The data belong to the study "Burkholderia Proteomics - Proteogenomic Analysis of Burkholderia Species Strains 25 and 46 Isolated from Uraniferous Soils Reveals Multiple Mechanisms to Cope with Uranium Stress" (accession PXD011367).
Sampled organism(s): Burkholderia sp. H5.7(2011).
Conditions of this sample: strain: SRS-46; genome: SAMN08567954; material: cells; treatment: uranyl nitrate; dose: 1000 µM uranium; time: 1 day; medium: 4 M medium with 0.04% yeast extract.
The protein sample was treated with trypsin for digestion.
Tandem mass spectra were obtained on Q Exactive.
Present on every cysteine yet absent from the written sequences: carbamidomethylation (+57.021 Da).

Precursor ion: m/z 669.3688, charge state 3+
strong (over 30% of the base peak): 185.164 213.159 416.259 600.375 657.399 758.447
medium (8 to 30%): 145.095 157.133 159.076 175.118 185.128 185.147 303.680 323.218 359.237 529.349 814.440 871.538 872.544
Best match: VIAGTGSDIYSAITGAIGALR
Match confidence: confident, 99%
Modified residues: none
Precursor mass error: +0.1 ppm
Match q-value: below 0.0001
Measured neutral mass: 2005.085 Da
Fragment assignments:
157.13 → IA-CO internal
159.08 → GT internal
175.12 → y1
185.13 → IA internal
185.16 → a2
213.16 → b2
359.24 → y3
416.26 → y4
529.35 → y5
600.38 → y6
657.40 → y7
758.45 → y8
814.44 → b9
871.54 → y9